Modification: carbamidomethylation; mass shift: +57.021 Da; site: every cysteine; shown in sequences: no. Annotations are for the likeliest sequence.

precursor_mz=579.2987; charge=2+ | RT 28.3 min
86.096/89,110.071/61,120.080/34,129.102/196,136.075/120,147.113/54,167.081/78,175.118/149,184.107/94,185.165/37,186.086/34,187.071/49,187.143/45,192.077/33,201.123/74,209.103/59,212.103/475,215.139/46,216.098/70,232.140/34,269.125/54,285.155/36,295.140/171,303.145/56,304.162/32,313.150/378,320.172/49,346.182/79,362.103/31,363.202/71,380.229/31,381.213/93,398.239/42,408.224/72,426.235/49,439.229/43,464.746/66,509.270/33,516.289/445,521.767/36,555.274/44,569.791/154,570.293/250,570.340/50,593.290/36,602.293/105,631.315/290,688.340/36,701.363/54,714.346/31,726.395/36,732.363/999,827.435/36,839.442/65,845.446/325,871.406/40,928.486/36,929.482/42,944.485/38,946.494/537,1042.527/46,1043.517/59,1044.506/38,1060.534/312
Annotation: 175.118 -> y1, 232.140 -> y2, 346.182 -> y3, 516.289 -> y5, 631.315 -> y6, 732.363 -> y7, 845.446 -> y8, 946.494 -> y9, 1060.534 -> y10, 212.103 -> b2, 313.150 -> b3, 426.235 -> b4, 714.346 -> y7-H2O, 827.435 -> y8-H2O, 928.486 -> y9-H2O, 464.746 -> y9-H2O(2+), 1042.527 -> y10-H2O, 1043.517 -> y10-NH3, 521.767 -> y10-H2O(2+), 295.140 -> b3-H2O, 408.224 -> b4-H2O, 509.270 -> b5-H2O, 184.107 -> a2, 285.155 -> a3, 398.239 -> a4, 570.293 -> precursor-H2O(2+), 187.143 -> TI-CO internal, 215.139 -> TI internal, 216.098 -> NT internal, 86.096 -> Imm-L/I, 929.482 -> y9-H2O+i
Best candidate: PNTITDGLNGR - high
Calculated mass: 1156.5836 Da; Precursor error: -0.7 ppm; Cleavages seen: 9 of 10

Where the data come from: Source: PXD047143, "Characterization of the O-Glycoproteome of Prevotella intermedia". The biological material was derived from Prevotella intermedia ATCC 25611 = DSM 20706. Digested with trypsin. Instrument for these spectra: Orbitrap Fusion Lumos.